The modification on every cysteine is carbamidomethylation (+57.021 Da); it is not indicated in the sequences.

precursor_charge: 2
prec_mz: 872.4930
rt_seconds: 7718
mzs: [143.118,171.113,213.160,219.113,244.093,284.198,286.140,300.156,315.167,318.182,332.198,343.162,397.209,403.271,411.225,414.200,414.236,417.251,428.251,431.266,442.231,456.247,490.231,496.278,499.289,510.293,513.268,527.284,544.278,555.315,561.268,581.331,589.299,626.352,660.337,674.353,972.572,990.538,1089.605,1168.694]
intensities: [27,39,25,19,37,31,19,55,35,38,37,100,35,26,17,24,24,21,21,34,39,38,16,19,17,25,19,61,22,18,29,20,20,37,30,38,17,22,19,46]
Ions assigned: 300.156 is b3, 1168.694 is y11, 171.113 is b2, 143.118 is a2, 428.251 is y4-H2O, 972.572 is y9
Candidate: GIEIYPVSVLLNEGLK (confidence 0.90)
PTMs: none
Formula: C81H134N18O24
Calculated mass: 1742.9818 Da
Error: -6.0 ppm
Intensity explained: 17%
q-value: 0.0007
Protein match: GTPase Obg (obg, Q8RHS8)
Position in protein: 304-319
Order taken from the database: G1-I2, I4-Y5, P6-V7, S8-K16

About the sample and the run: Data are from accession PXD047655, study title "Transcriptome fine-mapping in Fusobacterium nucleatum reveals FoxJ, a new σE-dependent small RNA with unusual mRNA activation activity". Biological source: Fusobacterium nucleatum subsp. nucleatum ATCC 23726. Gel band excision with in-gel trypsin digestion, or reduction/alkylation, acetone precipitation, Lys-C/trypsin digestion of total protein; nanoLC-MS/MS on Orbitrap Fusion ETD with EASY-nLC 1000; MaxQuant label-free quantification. Experimental condition: strain: ATCC 23726; material: cells; genome: NZ_CP028109.1. Protease: trypsin. Mass spectrometer: Orbitrap Fusion. Fragmentation method: HCD.